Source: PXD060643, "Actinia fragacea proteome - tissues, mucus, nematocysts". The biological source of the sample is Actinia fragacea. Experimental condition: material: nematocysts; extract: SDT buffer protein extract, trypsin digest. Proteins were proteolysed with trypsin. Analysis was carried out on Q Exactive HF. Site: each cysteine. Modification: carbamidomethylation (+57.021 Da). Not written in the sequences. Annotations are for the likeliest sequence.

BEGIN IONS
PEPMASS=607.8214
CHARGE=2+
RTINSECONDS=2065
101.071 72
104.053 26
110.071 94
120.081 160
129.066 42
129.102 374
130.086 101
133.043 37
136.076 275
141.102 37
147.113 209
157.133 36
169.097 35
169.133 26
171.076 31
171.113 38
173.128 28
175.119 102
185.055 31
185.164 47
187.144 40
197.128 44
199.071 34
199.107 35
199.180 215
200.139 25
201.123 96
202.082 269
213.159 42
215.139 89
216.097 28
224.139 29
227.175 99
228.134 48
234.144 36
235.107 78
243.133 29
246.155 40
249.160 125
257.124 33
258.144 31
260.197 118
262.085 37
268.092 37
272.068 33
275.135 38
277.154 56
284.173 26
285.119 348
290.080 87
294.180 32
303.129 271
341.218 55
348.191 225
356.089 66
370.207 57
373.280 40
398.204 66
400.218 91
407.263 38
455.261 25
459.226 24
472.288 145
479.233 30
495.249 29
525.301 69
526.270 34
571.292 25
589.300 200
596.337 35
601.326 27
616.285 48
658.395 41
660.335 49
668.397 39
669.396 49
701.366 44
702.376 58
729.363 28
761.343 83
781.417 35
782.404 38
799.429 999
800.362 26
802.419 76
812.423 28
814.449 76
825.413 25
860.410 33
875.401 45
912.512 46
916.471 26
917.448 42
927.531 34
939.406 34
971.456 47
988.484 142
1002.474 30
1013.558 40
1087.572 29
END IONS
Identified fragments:
175.119 → y1
185.055 → b2-NH3
202.082 → b2
275.135 → a3
285.119 → b3-H2O
303.129 → b3
398.204 → b4-H2O
400.218 → y7^2
455.261 → y4-NH3
472.288 → y4
601.326 → y5
702.376 → y6
781.417 → y7-H2O
782.404 → y7-NH3
799.429 → y7
912.512 → y8
1013.558 → y9
Interpretation: SNTLPTEPLSR
How sure: very high, 99%
Other possibilities: none
Theoretical neutral mass: 1213.6303 Da; Share of listed intensity explained: 33%; Bond coverage: 7 of 10; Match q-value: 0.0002; Protein: La-related protein 1B-like (LOC116291868, A0A6P8HJB4); Residues: 680-690; Observed mass: 1213.628 Da; Order not shown by the fragments: S1-N2, P8-S10